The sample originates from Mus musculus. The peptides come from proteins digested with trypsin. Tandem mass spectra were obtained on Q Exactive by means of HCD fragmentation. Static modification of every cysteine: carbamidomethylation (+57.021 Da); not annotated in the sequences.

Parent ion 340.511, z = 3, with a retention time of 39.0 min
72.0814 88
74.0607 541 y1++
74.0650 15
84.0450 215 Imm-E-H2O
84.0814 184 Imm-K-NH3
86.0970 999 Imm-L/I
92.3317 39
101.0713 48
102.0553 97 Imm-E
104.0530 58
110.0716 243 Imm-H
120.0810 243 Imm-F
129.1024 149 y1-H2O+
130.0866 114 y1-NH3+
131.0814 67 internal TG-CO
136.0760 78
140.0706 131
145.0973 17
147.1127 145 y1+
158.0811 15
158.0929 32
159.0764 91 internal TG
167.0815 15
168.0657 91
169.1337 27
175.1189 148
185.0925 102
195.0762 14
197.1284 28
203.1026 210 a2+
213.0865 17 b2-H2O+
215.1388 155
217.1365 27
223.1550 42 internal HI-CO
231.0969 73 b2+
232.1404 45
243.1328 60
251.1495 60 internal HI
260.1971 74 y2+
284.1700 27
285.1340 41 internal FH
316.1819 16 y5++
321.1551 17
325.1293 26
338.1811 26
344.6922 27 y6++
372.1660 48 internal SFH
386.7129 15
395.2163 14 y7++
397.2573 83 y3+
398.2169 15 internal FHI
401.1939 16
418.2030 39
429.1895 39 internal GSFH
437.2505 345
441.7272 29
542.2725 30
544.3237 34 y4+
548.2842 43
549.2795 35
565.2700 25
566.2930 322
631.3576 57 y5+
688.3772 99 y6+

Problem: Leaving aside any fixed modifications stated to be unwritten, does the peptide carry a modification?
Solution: No, none.

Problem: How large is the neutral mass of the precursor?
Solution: Take the m/z, subtract 1.00728, multiply what remains by 3, and you get 1018.511 Da.

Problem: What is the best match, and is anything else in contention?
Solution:
* TETGSFHIK (99%)

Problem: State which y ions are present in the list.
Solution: y1, y2, y3, y4, y5, y6 and y7.

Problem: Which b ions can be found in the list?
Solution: b2.

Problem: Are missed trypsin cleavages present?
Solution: The peptide contains none.